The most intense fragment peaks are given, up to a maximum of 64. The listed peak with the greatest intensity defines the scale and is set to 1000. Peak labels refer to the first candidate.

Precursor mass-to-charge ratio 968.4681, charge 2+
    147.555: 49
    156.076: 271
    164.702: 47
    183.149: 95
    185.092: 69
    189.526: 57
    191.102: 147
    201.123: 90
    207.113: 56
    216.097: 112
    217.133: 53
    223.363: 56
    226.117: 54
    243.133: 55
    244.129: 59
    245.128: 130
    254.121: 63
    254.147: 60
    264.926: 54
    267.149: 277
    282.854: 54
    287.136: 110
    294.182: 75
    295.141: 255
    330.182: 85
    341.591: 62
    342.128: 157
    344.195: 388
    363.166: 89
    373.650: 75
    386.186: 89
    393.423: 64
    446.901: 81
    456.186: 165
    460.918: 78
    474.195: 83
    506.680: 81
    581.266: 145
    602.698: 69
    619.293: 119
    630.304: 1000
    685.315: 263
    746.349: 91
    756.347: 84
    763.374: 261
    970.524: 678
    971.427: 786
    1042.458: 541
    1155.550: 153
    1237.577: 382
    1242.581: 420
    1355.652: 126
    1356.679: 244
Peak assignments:
ion	m/z
y1	156.076
internal-LS	201.123
internal-SQ	216.097
internal-PF-CO	217.133
internal-PF	245.128
a2	267.149
internal-SQA	287.136
b2	295.141
internal-PED	342.128
internal-PFV	344.195
internal-FSQ	363.166
y3	386.186
b5	581.266
y5	630.304
internal-PEDPFV	685.315
b7-H2O	763.374
y8	971.427
y9	1042.458
y10	1155.550
y11	1242.581
y12	1355.652
Match: FFSQALSIAPEDPFVMH
Probability: 0.99
Modified residues: none
Molecular formula: C91H130N20O25S
Monoisotopic mass: 1934.9237 Da
Mass error: -1.0 ppm
Protein's organism: Homo sapiens
Measured neutral mass: 1934.922 Da

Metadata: Sample source (organism): Homo sapiens. The sample: strain: K562; treatment: none (nuclear proteome); extract: nuclear extract, FASP digest; method: label-free, SAX fractionation; fraction: SAX pH 3. Frag. method: HCD.